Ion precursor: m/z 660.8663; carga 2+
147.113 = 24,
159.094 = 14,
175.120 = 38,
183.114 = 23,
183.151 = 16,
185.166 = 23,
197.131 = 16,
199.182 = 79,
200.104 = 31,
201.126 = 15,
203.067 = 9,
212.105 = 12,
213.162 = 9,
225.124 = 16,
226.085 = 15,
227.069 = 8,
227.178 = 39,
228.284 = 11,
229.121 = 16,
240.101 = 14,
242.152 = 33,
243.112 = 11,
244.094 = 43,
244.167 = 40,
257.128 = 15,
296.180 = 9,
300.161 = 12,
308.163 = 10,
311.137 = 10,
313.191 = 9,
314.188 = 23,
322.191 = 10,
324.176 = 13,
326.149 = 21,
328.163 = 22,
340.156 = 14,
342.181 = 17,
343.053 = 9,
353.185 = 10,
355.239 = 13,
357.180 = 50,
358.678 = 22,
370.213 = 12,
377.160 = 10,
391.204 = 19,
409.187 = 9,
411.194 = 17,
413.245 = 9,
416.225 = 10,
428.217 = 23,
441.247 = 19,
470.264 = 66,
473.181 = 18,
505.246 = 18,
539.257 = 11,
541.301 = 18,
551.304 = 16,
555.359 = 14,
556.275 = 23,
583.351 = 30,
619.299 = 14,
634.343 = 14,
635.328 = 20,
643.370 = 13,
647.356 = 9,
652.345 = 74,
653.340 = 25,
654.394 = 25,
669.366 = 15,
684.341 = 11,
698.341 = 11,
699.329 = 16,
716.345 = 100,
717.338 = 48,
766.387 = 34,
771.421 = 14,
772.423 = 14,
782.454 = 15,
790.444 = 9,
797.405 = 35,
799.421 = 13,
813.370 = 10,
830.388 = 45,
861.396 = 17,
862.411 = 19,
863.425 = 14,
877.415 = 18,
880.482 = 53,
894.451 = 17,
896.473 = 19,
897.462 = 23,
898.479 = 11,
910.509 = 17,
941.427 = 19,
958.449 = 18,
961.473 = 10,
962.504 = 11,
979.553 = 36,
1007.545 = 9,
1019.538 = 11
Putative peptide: unassigned
Observed mass: 1319.718 Da

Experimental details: This sample is of Bombyx mori origin. Sample conditions: material: whole animal; time: egg, freshly laid (white); stage: egg. The protease used was trypsin. Spectra from Orbitrap Exploris 480, fragmentation method HCD.